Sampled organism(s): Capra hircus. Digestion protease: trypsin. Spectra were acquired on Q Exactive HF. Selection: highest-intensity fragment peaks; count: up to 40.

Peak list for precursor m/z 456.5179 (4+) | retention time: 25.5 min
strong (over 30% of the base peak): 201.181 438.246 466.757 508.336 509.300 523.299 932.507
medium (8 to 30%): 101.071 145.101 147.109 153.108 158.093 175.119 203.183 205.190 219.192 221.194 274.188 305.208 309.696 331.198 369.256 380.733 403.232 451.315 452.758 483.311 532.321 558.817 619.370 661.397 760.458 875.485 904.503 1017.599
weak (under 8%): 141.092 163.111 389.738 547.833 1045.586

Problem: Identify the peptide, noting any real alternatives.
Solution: [iTRAQ8plex]-RAEVN[Deamidated]GLAAQGK[iTRAQ8plex] (0.99)

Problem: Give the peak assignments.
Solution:
101.071,imm(Q)
331.198,b3++
380.733,b4++
389.738,y5++
438.246,b5++
451.315,y1+
466.757,b6++
508.336,y2+
523.299,b7++
558.817,b8++
619.370,y3-NH3+
661.397,b3+
760.458,b4+
875.485,b5+
932.507,b6+
1017.599,a7+
1045.586,b7+

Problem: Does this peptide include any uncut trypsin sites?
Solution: 1: after R1.